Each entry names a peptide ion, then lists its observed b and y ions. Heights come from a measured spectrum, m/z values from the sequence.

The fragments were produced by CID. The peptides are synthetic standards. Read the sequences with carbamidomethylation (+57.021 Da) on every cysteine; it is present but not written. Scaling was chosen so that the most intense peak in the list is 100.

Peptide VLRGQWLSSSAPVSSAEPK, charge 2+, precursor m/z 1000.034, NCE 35
Mz = 369.261 | h = 3 | annotation = b3 / Mz = 373.208 | h = 2 | annotation = y3 / Mz = 444.245 | h = 3 | annotation = y4 / Mz = 531.277 | h = 4 | annotation = y5 / Mz = 554.341 | h = 4 | annotation = b5 / Mz = 593.322 | h = 2 | annotation = b11++ / Mz = 618.309 | h = 14 | annotation = y6 / Mz = 630.328 | h = 1 | annotation = y13++ / Mz = 641.849 | h = 3 | annotation = b12++ / Mz = 691.383 | h = 2 | annotation = b13++
Mz = 717.378 | h = 4 | annotation = y7 / Mz = 740.420 | h = 11 | annotation = b6 / Mz = 778.415 | h = 1 | annotation = b15++ / Mz = 787.396 | h = 2 | annotation = y15++ / Mz = 814.430 | h = 33 | annotation = y8 / Mz = 815.907 | h = 11 | annotation = y16++ / Mz = 853.504 | h = 21 | annotation = b7 / Mz = 878.455 | h = 7 | annotation = b17++ / Mz = 885.468 | h = 12 | annotation = y9 / Mz = 893.958 | h = 10 | annotation = y17++
Mz = 926.981 | h = 13 | annotation = b18++ / Mz = 940.536 | h = 16 | annotation = b8 / Mz = 950.500 | h = 9 | annotation = y18++ / Mz = 972.500 | h = 32 | annotation = y10 / Mz = 1027.568 | h = 7 | annotation = b9 / Mz = 1059.532 | h = 7 | annotation = y11 / Mz = 1114.600 | h = 9 | annotation = b10 / Mz = 1146.564 | h = 12 | annotation = y12 / Mz = 1185.637 | h = 47 | annotation = b11 / Mz = 1259.648 | h = 4 | annotation = y13
Mz = 1282.690 | h = 1 | annotation = b12 / Mz = 1381.759 | h = 24 | annotation = b13 / Mz = 1445.727 | h = 3 | annotation = y14 / Mz = 1468.791 | h = 9 | annotation = b14 / Mz = 1555.823 | h = 5 | annotation = b15 / Mz = 1573.786 | h = 2 | annotation = y15 / Mz = 1626.860 | h = 16 | annotation = b16 / Mz = 1630.807 | h = 4 | annotation = y16 / Mz = 1755.902 | h = 100 | annotation = b17

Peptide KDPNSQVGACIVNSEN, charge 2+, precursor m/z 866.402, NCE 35
Mz = 244.129 | h = 2 | annotation = b2 / Mz = 262.103 | h = 1 | annotation = y2 / Mz = 349.135 | h = 7 | annotation = y3 / Mz = 413.706 | h = 3 | annotation = b8++ / Mz = 455.225 | h = 6 | annotation = b4 / Mz = 463.178 | h = 21 | annotation = y4 / Mz = 542.257 | h = 8 | annotation = b5 / Mz = 562.247 | h = 21 | annotation = y5 / Mz = 585.782 | h = 1 | annotation = b11++ / Mz = 635.316 | h = 5 | annotation = b12++
Mz = 670.315 | h = 24 | annotation = b6 / Mz = 675.331 | h = 14 | annotation = y6 / Mz = 692.338 | h = 12 | annotation = b13++ / Mz = 735.854 | h = 20 | annotation = b14++ / Mz = 769.384 | h = 100 | annotation = b7 / Mz = 800.375 | h = 57 | annotation = b15++ / Mz = 826.405 | h = 15 | annotation = b8 / Mz = 835.361 | h = 37 | annotation = y7 / Mz = 897.442 | h = 56 | annotation = b9 / Mz = 906.399 | h = 6 | annotation = y8
Mz = 963.420 | h = 49 | annotation = y9 / Mz = 1057.473 | h = 28 | annotation = b10 / Mz = 1062.488 | h = 30 | annotation = y10 / Mz = 1170.557 | h = 63 | annotation = b11 / Mz = 1190.547 | h = 7 | annotation = y11 / Mz = 1269.626 | h = 99 | annotation = b12 / Mz = 1277.579 | h = 8 | annotation = y12 / Mz = 1383.669 | h = 24 | annotation = b13 / Mz = 1470.701 | h = 10 | annotation = b14 / Mz = 1488.675 | h = 16 | annotation = y14

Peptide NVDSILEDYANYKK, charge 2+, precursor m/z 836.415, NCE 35
Mz = 275.208 | h = 3 | annotation = y2 / Mz = 329.146 | h = 5 | annotation = b3 / Mz = 416.178 | h = 8 | annotation = b4 / Mz = 438.271 | h = 5 | annotation = y3 / Mz = 529.262 | h = 8 | annotation = b5 / Mz = 552.314 | h = 13 | annotation = y4 / Mz = 572.288 | h = 3 | annotation = y9++ / Mz = 623.351 | h = 15 | annotation = y5 / Mz = 628.830 | h = 2 | annotation = y10++ / Mz = 642.346 | h = 11 | annotation = b6
Mz = 672.346 | h = 29 | annotation = y11++ / Mz = 729.859 | h = 55 | annotation = y12++ / Mz = 763.362 | h = 2 | annotation = b13++ / Mz = 771.388 | h = 6 | annotation = b7 / Mz = 779.393 | h = 9 | annotation = y13++ / Mz = 786.414 | h = 79 | annotation = y6 / Mz = 886.415 | h = 19 | annotation = b8 / Mz = 901.441 | h = 40 | annotation = y7 / Mz = 1030.484 | h = 68 | annotation = y8 / Mz = 1049.479 | h = 4 | annotation = b9
Mz = 1120.516 | h = 5 | annotation = b10 / Mz = 1143.568 | h = 100 | annotation = y9 / Mz = 1234.559 | h = 3 | annotation = b11 / Mz = 1256.652 | h = 16 | annotation = y10 / Mz = 1343.684 | h = 17 | annotation = y11 / Mz = 1397.622 | h = 8 | annotation = b12 / Mz = 1458.711 | h = 28 | annotation = y12 / Mz = 1525.717 | h = 2 | annotation = b13

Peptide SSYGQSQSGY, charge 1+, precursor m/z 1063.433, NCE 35
Mz = 326.135 | h = 2 | annotation = y3 / Mz = 395.156 | h = 2 | annotation = b4 / Mz = 454.193 | h = 7 | annotation = y4 / Mz = 523.215 | h = 26 | annotation = b5 / Mz = 541.225 | h = 30 | annotation = y5 / Mz = 610.247 | h = 14 | annotation = b6 / Mz = 669.284 | h = 13 | annotation = y6 / Mz = 726.305 | h = 41 | annotation = y7 / Mz = 738.305 | h = 40 | annotation = b7 / Mz = 825.337 | h = 55 | annotation = b8
Mz = 882.359 | h = 37 | annotation = b9 / Mz = 889.369 | h = 100 | annotation = y8 / Mz = 976.401 | h = 5 | annotation = y9